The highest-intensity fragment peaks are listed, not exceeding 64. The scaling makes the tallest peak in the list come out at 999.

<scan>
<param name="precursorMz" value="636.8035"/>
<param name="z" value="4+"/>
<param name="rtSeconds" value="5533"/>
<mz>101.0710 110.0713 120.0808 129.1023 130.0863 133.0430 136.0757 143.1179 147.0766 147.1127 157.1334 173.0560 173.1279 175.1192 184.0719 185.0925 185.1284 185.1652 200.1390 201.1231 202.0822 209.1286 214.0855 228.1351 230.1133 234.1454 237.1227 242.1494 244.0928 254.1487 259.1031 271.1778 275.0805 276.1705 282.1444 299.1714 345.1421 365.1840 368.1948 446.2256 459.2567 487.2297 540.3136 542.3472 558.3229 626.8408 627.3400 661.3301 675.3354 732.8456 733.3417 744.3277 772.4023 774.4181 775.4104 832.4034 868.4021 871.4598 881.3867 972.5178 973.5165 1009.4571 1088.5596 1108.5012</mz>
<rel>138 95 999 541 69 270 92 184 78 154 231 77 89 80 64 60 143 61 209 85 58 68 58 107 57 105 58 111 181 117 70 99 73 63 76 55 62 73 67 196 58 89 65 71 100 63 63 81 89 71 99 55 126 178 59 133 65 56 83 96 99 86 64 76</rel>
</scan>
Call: KTQTVC(cam)NFTDGALVQHQEWD(-h2o)GK
Conf.: strong, 85%
Runners-up: anything else [very weak, 15%]
Chemical formula: C110H166N32O36S
Mass error: -0.6 ppm
Backbone bonds with an ion: 11 of 21
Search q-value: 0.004
Protein: Fatty acid-binding protein 5 (FABP5, Q01469)
Organism: Homo sapiens
Measured neutral mass: 2543.185 Da
Order taken from the database: K1-T4, C6-N7, F8-T9, G11-L13, Q17-E18, W19-G21
Peak assignments: y1+ +K = 147.11, y4+ +WD(-h2o)G = 487.23, y6+ +QE = 744.33, y7+ +H = 881.39, y8+ +Q = 1009.46, y9+ +V = 1108.50, y12++ +GAL = 675.34, y13++ +D = 732.85, b4+ = 459.26, b5+ +V = 558.32, b7+ +C(cam)N = 832.40, y1-H2O+ = 129.10, y1-NH3+ = 130.09, b5-H2O+ = 540.31, GAL internal = 242.15, DGA internal = 244.09, TDGA internal = 345.14, Imm-Q = 101.07, Imm-H = 110.07, Imm-F = 120.08, Imm-C(cam) = 133.04, y13++ isotope = 733.34

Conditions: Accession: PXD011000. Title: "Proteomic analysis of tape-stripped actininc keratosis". Origin (species): Homo sapiens. Tape-stripped stratum corneum; RapiGest extraction with sonication and heating, TCEP reduction, iodoacetamide alkylation, trypsin digestion, Oasis HLB desalting; label-free LC-MS/MS on Q Exactive. Enzyme: trypsin. Data were collected with HCD fragmentation on Q Exactive.